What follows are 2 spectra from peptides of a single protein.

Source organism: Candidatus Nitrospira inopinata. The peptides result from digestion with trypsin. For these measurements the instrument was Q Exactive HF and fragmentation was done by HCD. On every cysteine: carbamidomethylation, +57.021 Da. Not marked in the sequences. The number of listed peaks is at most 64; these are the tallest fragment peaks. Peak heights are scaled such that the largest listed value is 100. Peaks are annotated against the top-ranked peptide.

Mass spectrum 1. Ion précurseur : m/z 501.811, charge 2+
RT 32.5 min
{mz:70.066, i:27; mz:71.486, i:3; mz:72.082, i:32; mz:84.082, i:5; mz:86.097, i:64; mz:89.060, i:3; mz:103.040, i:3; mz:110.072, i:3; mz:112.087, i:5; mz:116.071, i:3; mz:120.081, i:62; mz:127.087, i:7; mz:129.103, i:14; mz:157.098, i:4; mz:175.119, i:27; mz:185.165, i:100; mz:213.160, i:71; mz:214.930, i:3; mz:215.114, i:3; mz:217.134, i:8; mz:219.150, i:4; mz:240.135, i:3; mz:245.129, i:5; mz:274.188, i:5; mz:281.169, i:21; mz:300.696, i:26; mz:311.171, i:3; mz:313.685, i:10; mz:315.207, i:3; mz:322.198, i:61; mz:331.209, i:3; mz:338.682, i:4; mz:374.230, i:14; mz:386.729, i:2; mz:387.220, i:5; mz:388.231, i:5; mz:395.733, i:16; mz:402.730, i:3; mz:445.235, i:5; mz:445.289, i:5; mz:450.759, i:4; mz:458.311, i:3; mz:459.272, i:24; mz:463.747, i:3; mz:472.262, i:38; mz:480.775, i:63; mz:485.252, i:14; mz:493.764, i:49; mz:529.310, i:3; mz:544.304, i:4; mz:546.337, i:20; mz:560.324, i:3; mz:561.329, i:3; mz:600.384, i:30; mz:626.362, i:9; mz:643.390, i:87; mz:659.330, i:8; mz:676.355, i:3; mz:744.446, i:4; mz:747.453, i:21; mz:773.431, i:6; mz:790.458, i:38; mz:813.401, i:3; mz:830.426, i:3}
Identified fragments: 70.066 P immonium, 72.082 V immonium, 86.097 L/I immonium, 112.087 R-17 immonium, 120.081 F immonium, 175.119 y1, 185.165 a2, 213.160 b2, 217.134 internal FP-28, 245.129 internal FP, 274.188 y2, 313.685 y5-17^2, 322.198 y5^2, 386.729 y6-18^2, 387.220 y6-17^2, 395.733 y6^2, 445.289 y3, 529.310 y4-17, 546.337 y4, 626.362 y5-17, 643.390 y5, 773.431 y6-17, 790.458 y6
Top candidate: LVFPTK[Carbamyl]VR (prob. 0.90)

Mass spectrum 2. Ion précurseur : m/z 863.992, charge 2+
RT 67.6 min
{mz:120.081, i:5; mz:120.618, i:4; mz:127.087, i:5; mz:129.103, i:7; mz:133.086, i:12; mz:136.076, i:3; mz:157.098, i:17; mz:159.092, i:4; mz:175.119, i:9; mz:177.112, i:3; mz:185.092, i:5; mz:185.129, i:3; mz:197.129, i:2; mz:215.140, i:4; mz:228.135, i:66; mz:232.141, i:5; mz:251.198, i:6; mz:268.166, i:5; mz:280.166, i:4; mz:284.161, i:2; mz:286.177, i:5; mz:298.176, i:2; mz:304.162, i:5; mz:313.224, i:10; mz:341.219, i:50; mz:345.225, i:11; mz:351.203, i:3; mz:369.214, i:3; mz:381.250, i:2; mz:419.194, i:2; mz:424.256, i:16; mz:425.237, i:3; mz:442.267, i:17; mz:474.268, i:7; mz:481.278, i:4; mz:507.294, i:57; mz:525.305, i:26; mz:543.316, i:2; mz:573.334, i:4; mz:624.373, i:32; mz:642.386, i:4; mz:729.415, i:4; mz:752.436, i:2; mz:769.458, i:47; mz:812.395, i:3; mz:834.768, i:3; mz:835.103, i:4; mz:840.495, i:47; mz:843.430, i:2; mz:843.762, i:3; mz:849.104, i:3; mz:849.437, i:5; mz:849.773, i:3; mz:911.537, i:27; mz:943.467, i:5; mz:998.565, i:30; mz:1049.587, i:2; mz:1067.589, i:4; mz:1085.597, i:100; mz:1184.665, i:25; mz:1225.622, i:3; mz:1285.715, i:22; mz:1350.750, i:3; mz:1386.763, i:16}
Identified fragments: 129.103 a1, 157.098 b1, 175.119 y1, 185.129 internal AL, 197.129 internal PV, 215.140 internal LT, 228.135 b2, 232.141 y2, 268.166 internal APV, 286.177 internal ALT, 313.224 a3, 341.219 b3, 345.225 y3, 424.256 b4-18, 425.237 internal PVVE, 442.267 b4, 474.268 y4, 525.305 b5-18, 543.316 b5, 573.334 y5, 624.373 b6-18, 642.386 b6, 729.415 b7, 752.436 y7-17, 769.458 y7, 840.495 y8, 911.537 y9, 998.565 y10, 1067.589 y11-18, 1085.597 y11, 1184.665 y12, 1285.715 y13, 1386.763 y14
Top candidate: [Carbamyl]-LALTTVSSAAPVVELGR (prob. 0.90)

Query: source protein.
Uncharacterized protein (NITINOP_1581, A0A0S4KQ46).

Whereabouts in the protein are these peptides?
LVFPTKVR (37-44), LALTTVSSAAPVVELGR (323-339).

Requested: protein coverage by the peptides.
Sequence coverage: 25/452 residues, 6%.